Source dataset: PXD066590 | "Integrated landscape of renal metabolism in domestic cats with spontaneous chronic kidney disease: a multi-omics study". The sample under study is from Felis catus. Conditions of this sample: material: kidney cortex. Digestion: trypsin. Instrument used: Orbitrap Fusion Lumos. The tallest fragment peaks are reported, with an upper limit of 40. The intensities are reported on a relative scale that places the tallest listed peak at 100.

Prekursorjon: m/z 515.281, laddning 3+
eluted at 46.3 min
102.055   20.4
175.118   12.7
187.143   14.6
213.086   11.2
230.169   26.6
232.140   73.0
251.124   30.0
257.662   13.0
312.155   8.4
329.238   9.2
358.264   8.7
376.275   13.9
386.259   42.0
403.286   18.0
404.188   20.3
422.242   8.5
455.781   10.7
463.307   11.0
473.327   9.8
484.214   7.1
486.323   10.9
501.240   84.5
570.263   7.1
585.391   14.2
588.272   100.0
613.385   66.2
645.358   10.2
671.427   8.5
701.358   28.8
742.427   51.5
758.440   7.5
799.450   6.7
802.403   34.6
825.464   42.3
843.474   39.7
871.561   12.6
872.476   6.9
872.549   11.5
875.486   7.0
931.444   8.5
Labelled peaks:
- imm(E), 102.06
- y1, 175.12
- intact tag, 230.17
- y2, 232.14
- y5 2+, 251.12
- a2, 358.26
- b2, 386.26
- y4, 404.19
- y5-NH3, 484.21
- a3, 486.32
- y5, 501.24
- y6-H2O, 570.26
- a4, 585.39
- y6, 588.27
- b4, 613.39
- y7, 701.36
- b5, 742.43
- y8, 802.40
- b6-H2O, 825.46
- b6, 843.47
- y9, 931.44
Best hit: (+229.16)-GVQVETISPGDGR - near certain, 99%
Formula: C62[13C]4H111N18[15N]O23
Share of listed intensity explained: 79%
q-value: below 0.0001
Protein: FKBP prolyl isomerase 1A (A0ABI8AG05)
Protein positions: 2-14
Organism: Felis catus
Measured neutral mass: 1542.821 Da
Residues the ladder does not order: G1-V2, Q3-V4, G10-D11